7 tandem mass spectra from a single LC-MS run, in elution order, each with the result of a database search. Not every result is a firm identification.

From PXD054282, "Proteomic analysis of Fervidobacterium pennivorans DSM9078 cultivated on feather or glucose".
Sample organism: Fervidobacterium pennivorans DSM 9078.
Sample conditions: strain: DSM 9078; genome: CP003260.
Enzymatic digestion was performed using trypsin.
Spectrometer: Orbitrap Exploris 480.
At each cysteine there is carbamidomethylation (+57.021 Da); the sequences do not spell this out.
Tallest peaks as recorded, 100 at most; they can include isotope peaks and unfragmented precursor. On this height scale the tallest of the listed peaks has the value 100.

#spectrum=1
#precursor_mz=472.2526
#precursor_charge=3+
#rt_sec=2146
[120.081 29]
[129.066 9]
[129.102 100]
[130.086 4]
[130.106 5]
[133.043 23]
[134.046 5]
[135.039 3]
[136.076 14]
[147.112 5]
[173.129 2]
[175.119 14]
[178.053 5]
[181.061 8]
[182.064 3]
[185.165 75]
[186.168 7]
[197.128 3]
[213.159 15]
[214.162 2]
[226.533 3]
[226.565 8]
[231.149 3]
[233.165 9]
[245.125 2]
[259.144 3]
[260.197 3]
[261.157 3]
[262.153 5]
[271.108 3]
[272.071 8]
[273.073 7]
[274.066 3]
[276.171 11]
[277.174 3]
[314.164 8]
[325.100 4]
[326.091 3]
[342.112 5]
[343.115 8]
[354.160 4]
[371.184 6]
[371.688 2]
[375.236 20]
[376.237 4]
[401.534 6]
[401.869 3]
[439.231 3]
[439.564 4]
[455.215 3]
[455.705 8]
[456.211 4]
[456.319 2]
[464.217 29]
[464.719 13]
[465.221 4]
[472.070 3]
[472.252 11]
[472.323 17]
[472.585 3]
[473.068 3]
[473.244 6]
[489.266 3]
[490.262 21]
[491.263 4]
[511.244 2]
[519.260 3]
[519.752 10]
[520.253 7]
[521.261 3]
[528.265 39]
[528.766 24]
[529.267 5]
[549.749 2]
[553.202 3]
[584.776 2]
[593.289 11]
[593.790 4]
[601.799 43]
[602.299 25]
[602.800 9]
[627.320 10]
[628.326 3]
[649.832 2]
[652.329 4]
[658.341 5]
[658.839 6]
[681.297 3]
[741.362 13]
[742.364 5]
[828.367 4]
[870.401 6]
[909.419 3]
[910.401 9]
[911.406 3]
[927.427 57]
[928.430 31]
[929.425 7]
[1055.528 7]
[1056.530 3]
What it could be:
1. VIFKGENHDLSR | very high
Formula: C62H99N19O19
Calculated mass: 1413.7365 Da
Source protein: Dipeptidyl aminopeptidase/acylaminoacyl peptidase (Ferpe_1527, H9UDK2)
Termini: one end was not made by the enzyme
Explained peaks: 120.081 is imm. F | 175.119 is y1 | 185.165 is a2 | 186.168 is a2 iso1 | 213.159 is b2 | 214.162 is b2 iso1 | 233.165 is internal-IF-CO | 245.125 is y2-NH3 | 261.157 is internal-IF | 262.153 is y2 | 276.171 is internal-FK | 277.174 is internal-FK iso1 | 314.164 is y5²⁺ | 371.184 is y6²⁺ | 371.688 is y6²⁺ iso1 | 375.236 is y3 | 376.237 is y3 iso1 | 401.534 is y10³⁺ | 401.869 is y10³⁺ iso1 | 439.231 is y11³⁺ | 439.564 is y11³⁺ iso1 | 455.215 is y8-H2O²⁺ | 455.705 is y8-NH3²⁺ | 464.217 is y8²⁺ | 464.719 is y8²⁺ iso1 | 465.221 is y8²⁺ iso2 | 472.252 is p³⁺ | 472.585 is p³⁺ iso1 | 490.262 is y4 | 491.263 is y4 iso1 | 519.260 is y9-H2O²⁺ | 519.752 is y9-NH3²⁺ | 520.253 is y9-NH3²⁺ iso1 | 528.265 is y9²⁺ | 528.766 is y9²⁺ iso1 | 529.267 is y9²⁺ iso2 | 593.289 is y10-NH3²⁺ | 593.790 is y10-NH3²⁺ iso1 | 601.799 is y10²⁺ | 602.299 is y10²⁺ iso1 | 602.800 is y10²⁺ iso2 | 627.320 is y5 | 628.326 is y5 iso1 | 649.832 is y11-NH3²⁺ | 658.341 is y11²⁺ | 658.839 is y11²⁺ iso1 | 741.362 is y6 | 742.364 is y6 iso1 | 870.401 is y7 | 909.419 is y8-H2O | 910.401 is y8-NH3 | 911.406 is y8-NH3 iso1 | 927.427 is y8 | 928.430 is y8 iso1 | 929.425 is y8 iso2 | 1055.528 is y9 | 1056.530 is y9 iso1

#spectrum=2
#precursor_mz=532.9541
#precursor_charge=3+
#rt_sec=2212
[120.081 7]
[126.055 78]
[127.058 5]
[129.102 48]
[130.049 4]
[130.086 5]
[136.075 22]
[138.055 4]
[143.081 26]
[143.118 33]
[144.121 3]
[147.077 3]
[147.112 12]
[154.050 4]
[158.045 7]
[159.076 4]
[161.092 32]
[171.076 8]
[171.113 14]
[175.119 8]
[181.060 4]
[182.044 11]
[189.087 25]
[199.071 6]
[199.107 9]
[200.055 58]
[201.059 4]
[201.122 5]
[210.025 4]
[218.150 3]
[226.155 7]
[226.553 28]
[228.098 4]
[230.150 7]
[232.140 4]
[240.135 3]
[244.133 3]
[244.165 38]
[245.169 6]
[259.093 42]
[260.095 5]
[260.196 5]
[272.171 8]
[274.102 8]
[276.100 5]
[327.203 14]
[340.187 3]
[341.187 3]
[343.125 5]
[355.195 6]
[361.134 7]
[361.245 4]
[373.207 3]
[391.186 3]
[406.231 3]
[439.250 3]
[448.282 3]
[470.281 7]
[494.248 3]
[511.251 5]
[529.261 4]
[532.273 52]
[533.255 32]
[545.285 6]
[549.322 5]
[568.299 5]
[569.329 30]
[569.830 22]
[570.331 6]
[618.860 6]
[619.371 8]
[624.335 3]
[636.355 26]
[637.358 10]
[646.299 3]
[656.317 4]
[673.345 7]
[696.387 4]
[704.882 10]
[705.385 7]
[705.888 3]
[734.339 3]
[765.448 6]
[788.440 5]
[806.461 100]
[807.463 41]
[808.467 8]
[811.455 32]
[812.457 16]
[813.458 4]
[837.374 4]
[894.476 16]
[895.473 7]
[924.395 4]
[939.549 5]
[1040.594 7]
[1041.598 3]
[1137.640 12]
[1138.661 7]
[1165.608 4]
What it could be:
1. STGDVPTKPELVEPK | very high
Formula: C70H117N17O25
Calculated mass: 1595.8407 Da
Source protein: Fibronectin type-III domain-containing protein (Ferpe_1845, H9UEF3)
Termini: one end was not made by the enzyme
Explained peaks: 129.102 is y1-H2O | 130.086 is y1-NH3 | 147.112 is y1 | 161.092 is a2 | 171.076 is b2-H2O | 189.087 is b2 | 226.155 is y2-H2O | 228.098 is b3-H2O | 244.165 is y2 | 245.169 is y2 iso1 | 274.102 is internal-TGD | 327.203 is internal-PTK | 340.187 is internal-PEL | 343.125 is b4-H2O | 355.195 is y3-H2O | 361.134 is b4 | 373.207 is y3 | 406.231 is y7²⁺ | 470.281 is y8²⁺ | 568.299 is internal-PELVE | 569.329 is y10²⁺ | 569.830 is y10²⁺ iso1 | 570.331 is y10²⁺ iso2 | 618.860 is y11²⁺ | 696.387 is y6-H2O | 704.882 is y13²⁺ | 705.385 is y13²⁺ iso1 | 705.888 is y13²⁺ iso2 | 811.455 is y7 | 812.457 is y7 iso1 | 813.458 is y7 iso2 | 939.549 is y8 | 1040.594 is y9 | 1041.598 is y9 iso1 | 1137.640 is y10

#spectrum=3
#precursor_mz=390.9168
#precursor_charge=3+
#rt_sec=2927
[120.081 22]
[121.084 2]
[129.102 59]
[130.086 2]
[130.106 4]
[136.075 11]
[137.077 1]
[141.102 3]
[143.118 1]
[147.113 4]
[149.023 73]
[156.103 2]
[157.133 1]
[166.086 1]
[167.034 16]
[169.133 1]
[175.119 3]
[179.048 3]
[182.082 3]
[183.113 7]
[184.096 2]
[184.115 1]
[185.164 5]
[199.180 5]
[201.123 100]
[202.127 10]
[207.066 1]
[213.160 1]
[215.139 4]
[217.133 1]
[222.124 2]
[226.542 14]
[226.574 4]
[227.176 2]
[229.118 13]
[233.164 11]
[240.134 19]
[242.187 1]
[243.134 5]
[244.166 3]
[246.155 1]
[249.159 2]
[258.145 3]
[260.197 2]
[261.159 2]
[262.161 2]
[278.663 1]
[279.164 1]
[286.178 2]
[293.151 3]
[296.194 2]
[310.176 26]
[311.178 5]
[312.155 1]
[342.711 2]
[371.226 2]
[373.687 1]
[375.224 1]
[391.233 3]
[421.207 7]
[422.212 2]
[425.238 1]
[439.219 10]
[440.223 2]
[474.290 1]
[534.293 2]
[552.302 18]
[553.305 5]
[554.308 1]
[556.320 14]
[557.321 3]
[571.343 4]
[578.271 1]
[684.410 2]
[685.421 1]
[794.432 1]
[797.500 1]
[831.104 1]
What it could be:
1. FIILKPNAVR | moderate
Explained peaks: 120.081 is imm. F | 121.084 is imm. F iso1 | 175.119 is y1 | 233.164 is a2 | 261.159 is b2 | 278.663 is y5²⁺ | 342.711 is y6²⁺ | 556.320 is y5 | 557.321 is y5 iso1 | 684.410 is y6 | 797.500 is y7

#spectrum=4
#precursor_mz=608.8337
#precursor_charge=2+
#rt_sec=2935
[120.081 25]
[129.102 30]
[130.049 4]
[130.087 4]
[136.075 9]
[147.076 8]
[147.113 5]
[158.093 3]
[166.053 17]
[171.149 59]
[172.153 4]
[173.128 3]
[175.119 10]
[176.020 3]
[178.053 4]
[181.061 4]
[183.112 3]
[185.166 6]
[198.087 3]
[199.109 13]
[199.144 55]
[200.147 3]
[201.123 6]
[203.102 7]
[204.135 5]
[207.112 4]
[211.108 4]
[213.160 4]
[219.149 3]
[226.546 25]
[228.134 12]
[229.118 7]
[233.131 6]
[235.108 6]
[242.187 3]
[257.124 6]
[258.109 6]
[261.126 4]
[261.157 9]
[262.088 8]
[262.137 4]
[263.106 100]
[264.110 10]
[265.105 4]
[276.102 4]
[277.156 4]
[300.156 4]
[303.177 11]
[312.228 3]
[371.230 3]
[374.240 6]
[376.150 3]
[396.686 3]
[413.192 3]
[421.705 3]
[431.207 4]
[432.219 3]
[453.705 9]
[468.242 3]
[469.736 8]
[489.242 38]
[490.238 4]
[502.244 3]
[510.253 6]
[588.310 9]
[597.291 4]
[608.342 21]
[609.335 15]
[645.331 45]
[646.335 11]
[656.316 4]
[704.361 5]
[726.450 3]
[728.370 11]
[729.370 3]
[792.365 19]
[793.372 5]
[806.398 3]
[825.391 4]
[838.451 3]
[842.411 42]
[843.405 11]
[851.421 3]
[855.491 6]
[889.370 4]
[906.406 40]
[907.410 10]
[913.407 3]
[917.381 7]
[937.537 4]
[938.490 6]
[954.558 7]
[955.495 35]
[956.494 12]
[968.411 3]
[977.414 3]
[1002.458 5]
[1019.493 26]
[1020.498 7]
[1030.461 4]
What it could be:
1. IKNTGLVEVPM[+15.9949] | very high
Formula: C53H93N13O17S
Calculated mass: 1215.6533 Da
Source protein: NADH:ubiquinone oxidoreductase, NADH-binding (51 kD) subunit (Ferpe_1118, H9UCH6)
Termini: one end was not made by the enzyme
Explained peaks: 166.053 is y1 | 199.109 is y2-CH4SO | 242.187 is b2 | 263.106 is y2 | 264.110 is y2 iso1 | 726.450 is b7 | 855.491 is b8 | 937.537 is b9-NH3 | 954.558 is b9

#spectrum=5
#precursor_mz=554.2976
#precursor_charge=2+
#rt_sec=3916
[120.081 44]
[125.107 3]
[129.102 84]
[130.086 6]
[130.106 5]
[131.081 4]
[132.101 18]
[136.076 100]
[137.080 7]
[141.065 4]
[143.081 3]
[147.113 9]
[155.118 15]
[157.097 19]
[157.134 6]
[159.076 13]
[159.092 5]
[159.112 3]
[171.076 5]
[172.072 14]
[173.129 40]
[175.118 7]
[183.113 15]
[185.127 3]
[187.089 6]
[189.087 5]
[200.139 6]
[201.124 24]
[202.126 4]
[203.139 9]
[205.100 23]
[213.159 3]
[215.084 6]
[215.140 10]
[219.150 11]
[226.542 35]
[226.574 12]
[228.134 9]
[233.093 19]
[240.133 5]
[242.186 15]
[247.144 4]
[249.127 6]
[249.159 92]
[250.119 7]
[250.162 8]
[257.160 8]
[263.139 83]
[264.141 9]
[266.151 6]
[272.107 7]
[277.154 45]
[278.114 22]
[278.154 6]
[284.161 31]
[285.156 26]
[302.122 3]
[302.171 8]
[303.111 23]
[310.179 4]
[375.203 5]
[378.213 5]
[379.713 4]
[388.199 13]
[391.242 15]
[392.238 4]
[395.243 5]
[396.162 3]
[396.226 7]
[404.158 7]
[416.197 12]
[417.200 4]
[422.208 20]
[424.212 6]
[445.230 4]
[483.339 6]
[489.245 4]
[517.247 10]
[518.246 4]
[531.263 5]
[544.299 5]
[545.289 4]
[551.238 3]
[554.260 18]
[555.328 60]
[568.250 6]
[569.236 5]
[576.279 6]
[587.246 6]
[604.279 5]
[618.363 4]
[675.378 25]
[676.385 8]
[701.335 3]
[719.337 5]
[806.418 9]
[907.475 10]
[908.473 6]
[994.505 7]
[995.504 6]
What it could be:
1. LSTMGNLKPF | very high
Formula: C50H82N12O14S
Calculated mass: 1106.5794 Da
Source protein: Glutamate dehydrogenase (Ferpe_1357, H9UD41)
Termini: one end was not made by the enzyme
Explained peaks: 120.081 is imm. F | 173.129 is a2 | 183.113 is b2-H2O | 201.124 is b2 | 202.126 is b2 iso1 | 263.139 is y2 | 264.141 is y2 iso1 | 284.161 is b3-H2O | 285.156 is internal-GNL | 302.171 is b3 | 303.111 is internal-MGN | 391.242 is y3 | 404.158 is internal-TMGN | 416.197 is internal-MGNL | 417.200 is internal-MGNL iso1 | 445.230 is y8-H2O²⁺ | 489.245 is y9-NH3²⁺ | 545.289 is p-H2O²⁺ | 576.279 is a6 | 587.246 is b6-NH3 | 604.279 is b6 | 618.363 is y5 | 675.378 is y6 | 676.385 is y6 iso1 | 806.418 is y7 | 907.475 is y8 | 908.473 is y8 iso1 | 994.505 is y9 | 995.504 is y9 iso1

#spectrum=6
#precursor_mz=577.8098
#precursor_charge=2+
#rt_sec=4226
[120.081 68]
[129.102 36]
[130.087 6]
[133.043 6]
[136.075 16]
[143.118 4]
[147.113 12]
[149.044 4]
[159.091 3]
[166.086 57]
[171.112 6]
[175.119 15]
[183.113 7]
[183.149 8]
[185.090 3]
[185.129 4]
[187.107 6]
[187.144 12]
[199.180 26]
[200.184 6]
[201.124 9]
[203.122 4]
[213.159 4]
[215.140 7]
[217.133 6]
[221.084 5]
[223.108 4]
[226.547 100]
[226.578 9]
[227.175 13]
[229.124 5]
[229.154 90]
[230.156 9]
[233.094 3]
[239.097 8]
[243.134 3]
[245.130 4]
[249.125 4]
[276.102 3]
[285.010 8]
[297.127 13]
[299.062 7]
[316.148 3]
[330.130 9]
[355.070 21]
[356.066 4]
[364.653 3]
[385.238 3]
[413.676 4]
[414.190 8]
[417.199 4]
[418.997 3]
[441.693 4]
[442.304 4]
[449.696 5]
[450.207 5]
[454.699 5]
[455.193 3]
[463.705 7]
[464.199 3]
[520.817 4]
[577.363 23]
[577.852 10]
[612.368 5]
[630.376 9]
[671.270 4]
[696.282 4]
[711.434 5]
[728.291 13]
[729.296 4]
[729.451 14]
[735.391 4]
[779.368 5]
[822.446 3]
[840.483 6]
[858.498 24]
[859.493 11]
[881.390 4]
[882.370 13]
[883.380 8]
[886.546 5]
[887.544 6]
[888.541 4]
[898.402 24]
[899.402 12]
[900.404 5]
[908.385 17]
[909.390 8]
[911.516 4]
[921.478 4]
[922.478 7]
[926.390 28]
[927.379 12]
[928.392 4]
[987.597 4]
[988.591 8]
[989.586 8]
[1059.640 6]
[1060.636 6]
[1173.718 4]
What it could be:
1. KTVITSVEMF | very high
Formula: C52H87N11O16S
Calculated mass: 1153.6053 Da
Source protein: Elongation factor Tu (tuf, H9UD99)
Termini: one end was not made by the enzyme
Explained peaks: 120.081 is imm. F | 166.086 is y1 | 297.127 is y2 | 316.148 is internal-SVE | 417.199 is internal-TSVE | 442.304 is b4 | 612.368 is b6-H2O | 630.376 is b6 | 711.434 is b7-H2O | 729.451 is b7 | 840.483 is b8-H2O | 858.498 is b8

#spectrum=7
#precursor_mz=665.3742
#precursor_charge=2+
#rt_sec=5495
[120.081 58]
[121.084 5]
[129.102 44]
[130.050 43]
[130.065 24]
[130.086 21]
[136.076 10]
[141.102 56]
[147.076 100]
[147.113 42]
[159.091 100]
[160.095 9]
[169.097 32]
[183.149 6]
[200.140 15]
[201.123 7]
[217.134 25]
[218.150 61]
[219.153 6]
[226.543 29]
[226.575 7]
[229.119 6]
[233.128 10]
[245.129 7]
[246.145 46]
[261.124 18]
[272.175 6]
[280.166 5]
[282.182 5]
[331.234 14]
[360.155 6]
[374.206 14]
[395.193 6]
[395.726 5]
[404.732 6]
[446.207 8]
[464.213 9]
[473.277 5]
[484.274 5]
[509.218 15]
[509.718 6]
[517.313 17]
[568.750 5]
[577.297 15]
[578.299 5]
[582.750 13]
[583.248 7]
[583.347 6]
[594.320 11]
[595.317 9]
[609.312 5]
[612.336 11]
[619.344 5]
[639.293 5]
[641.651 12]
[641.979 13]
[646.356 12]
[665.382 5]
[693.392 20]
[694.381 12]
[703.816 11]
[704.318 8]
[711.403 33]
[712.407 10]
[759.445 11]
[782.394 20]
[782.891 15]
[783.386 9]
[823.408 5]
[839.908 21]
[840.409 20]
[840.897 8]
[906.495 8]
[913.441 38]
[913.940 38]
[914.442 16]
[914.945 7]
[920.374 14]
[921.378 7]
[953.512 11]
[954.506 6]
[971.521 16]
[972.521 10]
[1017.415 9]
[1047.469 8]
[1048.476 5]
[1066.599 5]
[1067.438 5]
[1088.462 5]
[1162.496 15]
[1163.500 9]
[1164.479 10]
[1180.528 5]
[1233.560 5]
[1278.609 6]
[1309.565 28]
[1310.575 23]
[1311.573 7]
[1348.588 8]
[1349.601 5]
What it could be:
1. QPVSSIVPYIVQ | very high
Formula: C62H100N14O18
Calculated mass: 1328.7340 Da
Source protein: Uncharacterized protein (Ferpe_1343, H9UD27)
Termini: one end was not made by the enzyme
Explained peaks: 130.050 is y1-NH3 | 136.076 is imm. Y | 147.076 is y1 | 229.119 is y2-NH3 | 246.145 is y2 | 374.206 is internal-PYI | 395.193 is b4-NH3 | 473.277 is internal-IVPY | 484.274 is internal-PVSSI | 583.347 is internal-PVSSIV | 594.320 is b6-H2O | 612.336 is b6 | 619.344 is y5 | 693.392 is b7-H2O | 694.381 is b7-NH3 | 711.403 is b7 | 712.407 is b7 iso1 | 953.512 is b9-H2O | 971.521 is b9 | 972.521 is b9 iso1 | 1066.599 is b10-H2O